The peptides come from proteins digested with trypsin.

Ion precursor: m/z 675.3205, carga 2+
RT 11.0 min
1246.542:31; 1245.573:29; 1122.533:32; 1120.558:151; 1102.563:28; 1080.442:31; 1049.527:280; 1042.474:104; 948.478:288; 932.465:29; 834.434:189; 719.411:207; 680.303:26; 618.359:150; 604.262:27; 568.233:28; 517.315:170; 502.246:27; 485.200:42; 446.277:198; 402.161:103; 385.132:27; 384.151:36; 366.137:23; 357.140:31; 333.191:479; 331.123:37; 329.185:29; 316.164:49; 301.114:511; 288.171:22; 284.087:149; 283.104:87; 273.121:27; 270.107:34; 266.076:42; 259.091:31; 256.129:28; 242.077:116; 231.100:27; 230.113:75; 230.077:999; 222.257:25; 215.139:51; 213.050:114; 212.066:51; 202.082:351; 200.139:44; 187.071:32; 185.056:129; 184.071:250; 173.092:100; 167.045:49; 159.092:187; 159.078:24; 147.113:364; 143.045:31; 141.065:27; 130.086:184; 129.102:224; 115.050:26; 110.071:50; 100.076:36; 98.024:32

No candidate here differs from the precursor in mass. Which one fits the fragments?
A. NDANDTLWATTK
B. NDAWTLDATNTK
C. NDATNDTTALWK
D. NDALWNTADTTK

Option C, NDATNDTTALWK. b and y ions matched: 6 for A, 5 for B, 13 for C and 5 for D.

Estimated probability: 99%
Peak annotations: 230.077 b2, 301.114 b3, 333.191 y2, 147.113 y1, 202.082 a2, 948.478 y8, 1049.527 y9, 129.102 y1-H2O, 719.411 y6, 446.277 y3, 834.434 y7, 159.092 W immonium, 130.086 y1-NH3, 517.315 y4, 1120.558 y10, 618.359 y5, 284.087 b3-NH3, 213.050 b2-NH3, 402.161 b4, 173.092 AT internal, 283.104 b3-H2O, 212.066 b2-H2O, 316.164 y2-NH3, 331.123 TND internal, 384.151 b4-H2O, 187.071 DA internal, 1102.563 y10-H2O, 385.132 b4-NH3, 273.121 a3, 159.078 DA-CO internal